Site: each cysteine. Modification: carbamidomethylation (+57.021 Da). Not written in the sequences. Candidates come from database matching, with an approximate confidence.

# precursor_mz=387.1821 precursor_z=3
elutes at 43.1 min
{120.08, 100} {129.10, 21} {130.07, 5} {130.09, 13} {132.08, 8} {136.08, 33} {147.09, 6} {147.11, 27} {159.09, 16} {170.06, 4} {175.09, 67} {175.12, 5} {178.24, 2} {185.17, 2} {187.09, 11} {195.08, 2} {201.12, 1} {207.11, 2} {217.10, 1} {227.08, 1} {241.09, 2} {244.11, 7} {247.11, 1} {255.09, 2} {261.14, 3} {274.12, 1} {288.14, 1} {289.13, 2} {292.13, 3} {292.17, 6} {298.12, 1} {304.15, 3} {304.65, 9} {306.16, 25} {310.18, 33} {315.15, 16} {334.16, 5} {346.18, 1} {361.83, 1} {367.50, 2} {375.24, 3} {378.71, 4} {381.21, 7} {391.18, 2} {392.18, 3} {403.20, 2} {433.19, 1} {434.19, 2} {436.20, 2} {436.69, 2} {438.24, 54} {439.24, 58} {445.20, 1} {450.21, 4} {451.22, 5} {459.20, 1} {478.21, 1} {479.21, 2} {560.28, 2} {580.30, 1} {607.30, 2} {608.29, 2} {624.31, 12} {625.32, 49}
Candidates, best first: no confident match

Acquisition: The sample was prepared from Moorella thermoacetica ATCC 39073. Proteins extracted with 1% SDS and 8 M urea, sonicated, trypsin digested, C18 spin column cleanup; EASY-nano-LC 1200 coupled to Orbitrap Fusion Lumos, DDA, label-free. Sample details: strain: ATCC 39073. Digest: trypsin. Acquisition: HCD on Orbitrap Fusion Lumos.